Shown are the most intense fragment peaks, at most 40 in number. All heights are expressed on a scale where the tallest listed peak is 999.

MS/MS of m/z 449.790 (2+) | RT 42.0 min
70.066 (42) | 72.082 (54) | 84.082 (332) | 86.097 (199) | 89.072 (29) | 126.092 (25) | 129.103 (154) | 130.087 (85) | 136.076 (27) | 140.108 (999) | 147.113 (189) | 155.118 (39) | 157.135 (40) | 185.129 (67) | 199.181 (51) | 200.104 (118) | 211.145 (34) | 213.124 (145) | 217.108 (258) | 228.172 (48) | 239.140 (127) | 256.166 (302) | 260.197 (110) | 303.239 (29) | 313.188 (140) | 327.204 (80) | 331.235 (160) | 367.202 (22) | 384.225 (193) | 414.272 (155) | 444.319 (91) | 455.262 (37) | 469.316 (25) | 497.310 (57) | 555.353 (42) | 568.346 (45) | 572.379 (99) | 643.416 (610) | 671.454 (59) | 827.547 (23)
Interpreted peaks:
y1+ +K	147.11
y2+ +L	260.20
y3+ +A	331.24
y4+ +I	444.32
y5+ +Q	572.38
y6+ +A	643.42
y7++ +K(+56.03)	414.27
b2+ +AK(+56.03)	256.17
b3+ +A	327.20
b4+ +Q	455.26
b5+ +I	568.35
y1-H2O+	129.10
y1-NH3+	130.09
y5-NH3+	555.35
b2-NH3+	239.14
a2+	228.17
internal-IA-CO	157.14
internal-IA	185.13
internal-AQ	200.10
internal-AQI	313.19
internal-K(+56.03)AQ	384.23
internal-K(+56.03)AQI	497.31
imm(K-NH3)	84.08
imm(L/I)	86.10
Rank 1: AK(+56.03)AQIALK (90%)
PTMs: propionylation on K2 | Molecular formula: C41H75N11O11 | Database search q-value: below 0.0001 | Protein: Malate dehydrogenase, cytoplasmic (MDH1, P40925) | Residues the ladder does not order: none

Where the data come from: The sample was sourced from Homo sapiens. The sample was digested using trypsin. Note that the data were acquired on Q Exactive HF with HCD fragmentation.